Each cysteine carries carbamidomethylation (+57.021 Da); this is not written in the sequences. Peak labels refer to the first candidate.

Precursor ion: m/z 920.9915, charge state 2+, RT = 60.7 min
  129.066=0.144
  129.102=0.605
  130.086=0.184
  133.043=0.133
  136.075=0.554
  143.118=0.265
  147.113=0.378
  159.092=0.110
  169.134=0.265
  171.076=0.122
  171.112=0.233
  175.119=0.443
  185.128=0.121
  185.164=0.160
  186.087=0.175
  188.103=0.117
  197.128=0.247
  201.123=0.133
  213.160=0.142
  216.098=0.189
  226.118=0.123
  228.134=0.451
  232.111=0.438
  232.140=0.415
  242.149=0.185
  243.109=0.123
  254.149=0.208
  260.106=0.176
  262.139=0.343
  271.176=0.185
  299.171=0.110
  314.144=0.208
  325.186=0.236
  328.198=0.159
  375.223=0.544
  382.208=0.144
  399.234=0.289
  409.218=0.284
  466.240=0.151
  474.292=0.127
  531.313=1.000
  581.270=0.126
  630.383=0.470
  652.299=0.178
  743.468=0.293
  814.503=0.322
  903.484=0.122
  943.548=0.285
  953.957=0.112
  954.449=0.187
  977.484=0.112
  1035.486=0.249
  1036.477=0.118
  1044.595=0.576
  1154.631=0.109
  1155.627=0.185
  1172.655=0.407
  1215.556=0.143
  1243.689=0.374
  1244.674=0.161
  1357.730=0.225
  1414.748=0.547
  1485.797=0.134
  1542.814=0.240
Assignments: y1 +K at 147.11; y2 +D at 262.14; y3 +L at 375.22; y4 +V at 474.29; y5 +G at 531.31; y6 +V at 630.38; y7 +L at 743.47; y8 +A at 814.50; y9 +E at 943.55; y10 +T at 1044.60; y11 +Q at 1172.66; y12 +A at 1243.69; y13 +N at 1357.73; y14 +G at 1414.75; y15 +A at 1485.80; y16 +G at 1542.81; b2 +GL at 171.11; b3 +G at 228.13; b4 +A at 299.17; y1-H2O at 129.10; y1-NH3 at 130.09; y11-H2O at 1154.63; y11-NH3 at 1155.63; b6-H2O at 409.22; b7-H2O at 466.24; b8-NH3 at 581.27; b9-NH3 at 652.30; a2 at 143.12; a4 at 271.18; internal GA at 129.07; internal AL at 185.13; internal LV-CO at 185.16; internal NA at 186.09; internal LV at 213.16; internal LGA at 242.15; internal AGN at 243.11; internal NAQ at 314.14
ID: GLGAGAGNAQTEALVGVLDK
ID confidence: 99%
Chemical formula: C78H133N23O28 | Mass error: -0.3 ppm | Share of listed intensity explained: 65% | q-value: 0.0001

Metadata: Organism: Moorella thermoacetica ATCC 39073. The proteins underwent trypsin digestion. Instrument = Exactive Plus; fragmentation = HCD.